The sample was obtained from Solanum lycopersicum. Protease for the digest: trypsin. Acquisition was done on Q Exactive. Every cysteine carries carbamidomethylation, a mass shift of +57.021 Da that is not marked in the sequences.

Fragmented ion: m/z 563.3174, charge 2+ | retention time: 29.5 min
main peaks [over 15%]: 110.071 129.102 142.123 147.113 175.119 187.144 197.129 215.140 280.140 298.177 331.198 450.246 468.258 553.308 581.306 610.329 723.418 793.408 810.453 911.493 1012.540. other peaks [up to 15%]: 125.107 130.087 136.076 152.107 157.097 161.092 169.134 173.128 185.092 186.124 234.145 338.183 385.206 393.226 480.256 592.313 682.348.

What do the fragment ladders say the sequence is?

Converting the precursor at m/z 563.3174 (2+) to neutral mass gives 1124.620 Da.

y series, C-terminal end first, starting from the mass of water plus a proton (19.018):
y1 147.113: +128.095 = K
y2 234.145: +87.032 = S
y3 331.198: +97.053 = P
y4 468.258: +137.060 = H
y6 610.329: +142.071 = maybe A + A
y7 723.418: +113.089 = L/I
y8 810.453: +87.035 = S
y9 911.493: +101.040 = T
y10 1012.540: +101.047 = T
From: last y ion; to: whole peptide (MH+); difference: 113.09 = L/I

Together the steps give LTTSL[gap 142.071]HPSK, with each open stretch written as its mass. L is written for L/I.

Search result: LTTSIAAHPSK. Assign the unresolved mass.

AA weighs 142.074, for the gap of 142.071.
The whole peptide comes to 1124.619 Da, against 1124.620 measured.

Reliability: 99%
Fragment ions: 110.071 -> imm. H | 129.102 -> y1-H2O | 130.087 -> y1-NH3 | 147.113 -> y1 | 157.097 -> internal PS-CO | 185.092 -> internal PS | 187.144 -> a2 | 197.129 -> b2-H2O | 215.140 -> b2 | 234.145 -> y2 | 280.140 -> internal AAH | 298.177 -> b3-H2O | 331.198 -> y3 | 385.206 -> b4-H2O | 393.226 -> internal IAAH | 450.246 -> y4-H2O | 468.258 -> y4 | 592.313 -> y6-H2O | 610.329 -> y6 | 723.418 -> y7 | 793.408 -> y8-NH3 | 810.453 -> y8 | 911.493 -> y9 | 1012.540 -> y10